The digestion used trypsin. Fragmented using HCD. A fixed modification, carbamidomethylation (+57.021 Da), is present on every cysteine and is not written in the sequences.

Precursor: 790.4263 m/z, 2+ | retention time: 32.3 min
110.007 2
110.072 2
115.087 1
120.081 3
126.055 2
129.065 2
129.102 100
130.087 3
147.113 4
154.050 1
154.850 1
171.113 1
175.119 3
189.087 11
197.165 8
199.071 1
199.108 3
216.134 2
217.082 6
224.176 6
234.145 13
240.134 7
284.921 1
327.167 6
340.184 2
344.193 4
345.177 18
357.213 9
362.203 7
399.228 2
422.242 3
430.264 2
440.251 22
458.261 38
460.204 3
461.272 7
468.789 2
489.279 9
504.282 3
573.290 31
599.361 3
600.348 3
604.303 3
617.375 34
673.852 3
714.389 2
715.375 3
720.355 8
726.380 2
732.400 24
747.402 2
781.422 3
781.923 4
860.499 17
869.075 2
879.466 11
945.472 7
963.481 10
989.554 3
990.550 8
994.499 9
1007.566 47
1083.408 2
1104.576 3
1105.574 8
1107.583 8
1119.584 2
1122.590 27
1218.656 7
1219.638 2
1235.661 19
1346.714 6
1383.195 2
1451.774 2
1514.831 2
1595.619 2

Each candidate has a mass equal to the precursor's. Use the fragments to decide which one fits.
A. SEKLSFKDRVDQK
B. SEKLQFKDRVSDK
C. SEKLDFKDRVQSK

Option C, SEKLDFKDRVQSK. In terms of matched b and y ions, the counts are 6 for A, 6 for B and 20 for C.

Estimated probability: 99%
Peak assignments: Imm-F 120.081, y1-H2O 129.102, y1-NH3 130.087, y1 147.113, a2 189.087, b2-H2O 199.071, y2-H2O 216.134, b2 217.082, y2 234.145, b3-H2O 327.167, y3-H2O 344.193, b3 345.177, int. KLD 357.213, y3 362.203, y7-NH3^2 422.242, a4 430.264, b4-H2O 440.251, b4 458.261, y4 461.272, y8^2 504.282, b5 573.290, y5-H2O 599.361, y5-NH3 600.348, y5 617.375, b11^2 673.852, y6-H2O 714.389, y6-NH3 715.375, b6 720.355, y6 732.400, p-H2O^2 781.422, p-H2O^2+i 781.923, y7 860.499, b8-H2O 945.472, b8 963.481, y8-H2O 989.554, y8 1007.566, y9-H2O 1104.576, y9-NH3 1105.574, b9 1119.584, y9 1122.590, b10 1218.656, b11 1346.714